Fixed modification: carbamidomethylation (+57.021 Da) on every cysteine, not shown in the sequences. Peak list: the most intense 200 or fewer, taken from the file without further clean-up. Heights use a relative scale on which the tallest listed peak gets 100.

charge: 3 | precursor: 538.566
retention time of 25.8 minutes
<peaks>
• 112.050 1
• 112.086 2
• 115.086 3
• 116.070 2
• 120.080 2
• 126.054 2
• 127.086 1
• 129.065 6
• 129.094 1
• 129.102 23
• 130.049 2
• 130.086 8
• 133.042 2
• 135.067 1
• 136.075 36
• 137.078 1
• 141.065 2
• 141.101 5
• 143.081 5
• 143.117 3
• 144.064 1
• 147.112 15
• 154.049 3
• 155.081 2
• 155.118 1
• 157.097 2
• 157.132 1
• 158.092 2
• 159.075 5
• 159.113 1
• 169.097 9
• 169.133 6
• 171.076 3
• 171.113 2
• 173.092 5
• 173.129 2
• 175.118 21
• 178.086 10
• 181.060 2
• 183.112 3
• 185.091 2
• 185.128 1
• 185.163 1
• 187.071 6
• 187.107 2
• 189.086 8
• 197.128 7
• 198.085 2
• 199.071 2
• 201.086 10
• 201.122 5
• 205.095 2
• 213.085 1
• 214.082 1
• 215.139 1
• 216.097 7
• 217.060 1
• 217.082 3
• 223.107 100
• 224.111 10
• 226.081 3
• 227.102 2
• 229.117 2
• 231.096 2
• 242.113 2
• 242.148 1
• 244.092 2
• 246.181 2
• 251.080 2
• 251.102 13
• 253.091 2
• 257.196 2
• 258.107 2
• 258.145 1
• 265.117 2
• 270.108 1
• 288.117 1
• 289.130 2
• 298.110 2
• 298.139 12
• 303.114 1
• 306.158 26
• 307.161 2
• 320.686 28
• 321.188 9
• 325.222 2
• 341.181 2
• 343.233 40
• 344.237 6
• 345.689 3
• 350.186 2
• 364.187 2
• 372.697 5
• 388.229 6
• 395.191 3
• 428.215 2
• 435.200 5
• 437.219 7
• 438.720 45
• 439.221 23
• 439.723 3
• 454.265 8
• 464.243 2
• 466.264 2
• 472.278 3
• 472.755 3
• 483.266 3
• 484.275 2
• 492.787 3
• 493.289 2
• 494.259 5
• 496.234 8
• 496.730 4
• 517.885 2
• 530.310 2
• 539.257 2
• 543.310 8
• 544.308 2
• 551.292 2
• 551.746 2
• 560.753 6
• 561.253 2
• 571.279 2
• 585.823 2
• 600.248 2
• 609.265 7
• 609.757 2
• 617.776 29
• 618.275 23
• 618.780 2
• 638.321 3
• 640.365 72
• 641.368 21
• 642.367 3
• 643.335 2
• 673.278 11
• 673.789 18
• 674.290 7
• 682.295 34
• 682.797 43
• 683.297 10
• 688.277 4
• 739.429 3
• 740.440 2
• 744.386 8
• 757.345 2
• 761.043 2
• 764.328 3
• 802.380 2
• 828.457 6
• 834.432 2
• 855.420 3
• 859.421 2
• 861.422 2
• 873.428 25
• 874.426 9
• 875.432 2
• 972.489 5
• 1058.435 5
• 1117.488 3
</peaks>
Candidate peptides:
1. SYENEDGERVEMR (0.99)
Modifications: none | Chemical formula: C64H100N20O27S | Monoisotopic mass: 1612.6787 Da | Explained intensity: 44% | Backbone bonds with an ion: 9 of 12 | From protein: Uncharacterized protein (PANT1444_LOCUS2953, A0A7S0E296) | Organism: Phaeocystis antarctica | Measured neutral mass: 1612.676 Da
Peak annotations: 112.086 Imm-R-NH3 | 136.075 Imm-Y | 137.078 Imm-Y iso1 | 158.092 y1-NH3 | 175.118 y1 | 223.107 a2 | 224.111 a2 iso1 | 251.102 b2 | 289.130 y2-NH3 | 306.158 y2 | 307.161 y2 iso1 | 345.689 y5²⁺ | 435.200 y3 | 438.720 y7²⁺ | 439.221 y7²⁺ iso1 | 439.723 y7²⁺ iso2 | 496.234 y8²⁺ | 551.746 y9-H2O²⁺ | 560.753 y9²⁺ | 561.253 y9²⁺ iso1 | 609.265 y10-NH3²⁺ | 617.776 y10²⁺ | 618.275 y10²⁺ iso1 | 618.780 y10²⁺ iso2 | 673.789 y11-NH3²⁺ | 674.290 y11-NH3²⁺ iso1 | 682.295 y11²⁺ | 682.797 y11²⁺ iso1 | 683.297 y11²⁺ iso2 | 802.380 y6-NH3

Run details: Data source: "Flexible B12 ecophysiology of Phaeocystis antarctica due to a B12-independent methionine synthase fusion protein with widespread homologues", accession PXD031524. The sample was obtained from Phaeocystis antarctica. Protein cleavage by trypsin. Tandem mass spectra were obtained on Q Exactive.